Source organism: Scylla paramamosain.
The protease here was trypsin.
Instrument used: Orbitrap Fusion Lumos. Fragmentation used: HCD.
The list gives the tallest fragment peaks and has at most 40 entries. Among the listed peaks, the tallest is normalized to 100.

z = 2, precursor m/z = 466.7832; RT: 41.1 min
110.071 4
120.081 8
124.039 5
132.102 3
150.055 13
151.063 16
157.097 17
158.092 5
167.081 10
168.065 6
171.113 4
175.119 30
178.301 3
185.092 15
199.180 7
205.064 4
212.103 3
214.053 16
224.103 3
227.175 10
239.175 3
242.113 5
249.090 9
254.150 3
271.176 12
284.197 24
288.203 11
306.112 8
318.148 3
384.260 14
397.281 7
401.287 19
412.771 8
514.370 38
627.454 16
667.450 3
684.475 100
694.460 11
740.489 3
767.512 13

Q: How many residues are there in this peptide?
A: 8 residues.

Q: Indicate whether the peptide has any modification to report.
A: Yes. Modification(s): oxidation on M2.

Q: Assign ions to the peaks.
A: 175.119 (y1 +R), 288.203 (y2 +L), 401.287 (y3 +L), 514.370 (y4 +L), 627.454 (y5 +L), 684.475 (y6 +G), 249.090 (b2 +TM[Oxidation]), 306.112 (b3 +G), 158.092 (y1-NH3), 271.176 (y2-NH3), 384.260 (y3-NH3), 667.450 (y6-NH3), 767.512 (y7-CH4SO), 185.092 (b2-CH4SO), 242.113 (b3-CH4SO), 171.113 (internal-GL), 199.180 (internal-LL-CO), 205.064 (internal-M[Oxidation]G), 227.175 (internal-LL), 284.197 (internal-GLL), 318.148 (internal-M[Oxidation]GL), 397.281 (internal-GLLL)

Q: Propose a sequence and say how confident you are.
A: TM[Oxidation]GLLLLR
Chance of being right: 0.99

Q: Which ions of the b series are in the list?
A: b2 and b3.

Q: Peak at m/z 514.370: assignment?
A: Ion: y4. m/z: 514.370. Corresponds to the last 4 residues (LLLR), charge 1+.

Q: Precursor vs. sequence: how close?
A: The theoretical value, m/z 466.7835, yields a relative error of -0.7 ppm.

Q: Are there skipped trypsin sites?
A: No.